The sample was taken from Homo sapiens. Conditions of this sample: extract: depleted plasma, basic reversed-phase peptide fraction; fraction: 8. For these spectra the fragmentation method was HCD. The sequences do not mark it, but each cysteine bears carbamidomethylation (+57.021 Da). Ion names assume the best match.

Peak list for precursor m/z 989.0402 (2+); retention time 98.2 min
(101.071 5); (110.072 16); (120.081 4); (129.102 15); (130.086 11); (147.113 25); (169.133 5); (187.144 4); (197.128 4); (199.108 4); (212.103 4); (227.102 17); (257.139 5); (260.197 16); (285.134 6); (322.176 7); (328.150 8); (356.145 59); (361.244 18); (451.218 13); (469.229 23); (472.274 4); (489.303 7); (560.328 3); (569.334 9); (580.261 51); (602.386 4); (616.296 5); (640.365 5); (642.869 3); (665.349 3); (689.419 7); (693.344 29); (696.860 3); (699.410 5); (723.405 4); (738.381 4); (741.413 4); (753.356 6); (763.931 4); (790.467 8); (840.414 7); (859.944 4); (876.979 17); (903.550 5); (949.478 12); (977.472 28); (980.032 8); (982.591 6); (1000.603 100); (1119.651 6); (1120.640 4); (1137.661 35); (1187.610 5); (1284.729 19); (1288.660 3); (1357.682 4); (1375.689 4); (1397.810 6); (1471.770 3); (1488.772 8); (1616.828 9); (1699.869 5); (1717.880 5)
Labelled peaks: 147.113 (y1 +K); 260.197 (y2 +L); 361.244 (y3 +T); 489.303 (y4 +Q); 602.386 (y5 +L); 689.419 (y6 +S); 790.467 (y7 +T); 903.550 (y8 +L); 1000.603 (y9 +P); 1137.661 (y10 +H); 569.334 (y10(2+)); 1284.729 (y11 +F); 642.869 (y11(2+)); 1397.810 (y12 +L); 699.410 (y12(2+)); 763.931 (y13(2+) +E); 876.979 (y15(2+) +PE); 322.176 (b3 +[Gln->pyro-Glu]-QLP); 451.218 (b4 +E); 580.261 (b5 +E); 693.344 (b6 +L); 840.414 (b7 +F); 977.472 (b8 +H); 1187.610 (b10 +PL); 1288.660 (b11 +T); 1375.689 (b12 +S); 1488.772 (b13 +L); 1616.828 (b14 +Q); 1717.880 (b15 +T); 129.102 (y1-H2O); 130.086 (y1-NH3); 472.274 (y4-NH3); 982.591 (y9-H2O); 1119.651 (y10-H2O); 1120.640 (y10-NH3); 560.328 (y10-H2O(2+)); 1357.682 (b12-H2O); 1699.869 (b15-H2O); 197.128 (a2); 665.349 (a6); 949.478 (a8); 980.032 (prec-H2O(2+)); 199.108 (int(PE-CO)); 227.102 (int(PE)); 257.139 (int(FH-CO)); 285.134 (int(FH)); 356.145 (int(PEE)); 469.229 (int(LPEE)); 616.296 (int(PEELF)); 640.365 (int(PLTSLQ)); 753.356 (int(PEELFH)); 101.071 (immonium Q); 110.072 (immonium H); 120.081 (immonium F)
First choice: [Gln->pyro-Glu]-QLPEELFHPLTSLQTLK (0.99)
Modified residues: cyclisation to pyroglutamate on the N-terminus; Elemental formula: C92H145N21O27; Calculated monoisotopic mass: 1976.0619 Da; Error: +2.0 ppm; Protein match: Carboxypeptidase N subunit 2 (CPN2, P22792); Organism: Homo sapiens; Measured neutral mass: 1976.066 Da; Residues the ladder does not order: Q1-L2